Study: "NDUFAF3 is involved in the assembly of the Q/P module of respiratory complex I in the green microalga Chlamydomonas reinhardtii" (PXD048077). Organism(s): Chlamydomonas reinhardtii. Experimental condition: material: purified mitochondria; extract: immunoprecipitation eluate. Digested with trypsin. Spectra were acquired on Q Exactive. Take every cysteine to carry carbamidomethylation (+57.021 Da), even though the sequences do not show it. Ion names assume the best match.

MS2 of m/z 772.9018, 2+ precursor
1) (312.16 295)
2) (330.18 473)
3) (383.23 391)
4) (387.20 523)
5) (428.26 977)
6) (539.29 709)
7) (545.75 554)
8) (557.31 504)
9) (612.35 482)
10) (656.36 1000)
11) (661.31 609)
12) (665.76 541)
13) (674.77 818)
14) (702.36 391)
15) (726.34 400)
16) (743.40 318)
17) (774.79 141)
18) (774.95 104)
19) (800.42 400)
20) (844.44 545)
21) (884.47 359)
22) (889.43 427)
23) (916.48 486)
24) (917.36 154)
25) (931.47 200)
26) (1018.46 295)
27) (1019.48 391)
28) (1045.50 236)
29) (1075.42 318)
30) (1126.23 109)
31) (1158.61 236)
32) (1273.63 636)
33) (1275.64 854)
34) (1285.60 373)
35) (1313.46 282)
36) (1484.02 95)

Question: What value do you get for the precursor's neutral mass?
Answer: 1543.789 Da = 2 × (m/z − 1.00728).

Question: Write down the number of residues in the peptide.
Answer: Residues: 15.

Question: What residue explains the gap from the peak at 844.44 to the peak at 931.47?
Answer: Observed difference: 87.03. Matching residue: serine (S). Residue mass: 87.03.

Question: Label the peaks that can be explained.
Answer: y3 +DPR = 387.20; y5 +GL = 557.31; y9 = 889.43; y10 +E = 1018.46; b4 = 428.26; b6 +VE = 656.36; b7 +S = 743.40; b8 +T = 844.44; b9 +S = 931.47; b11 +GG = 1045.50; b12 +L = 1158.61; b13 +D = 1273.63; y5-H2O = 539.29; b3-NH3 = 312.16

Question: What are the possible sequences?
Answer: {"KAEVVESTSGGLDPR": "99%"}

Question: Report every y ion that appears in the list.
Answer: y3, y5, y9 and y10.

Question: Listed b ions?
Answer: b4, b6, b7, b8, b9, b11, b12 and b13.

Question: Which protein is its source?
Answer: Cytochrome b6-f complex subunit petO, chloroplastic (PETO, Q9LLC6), residues 101 to 115.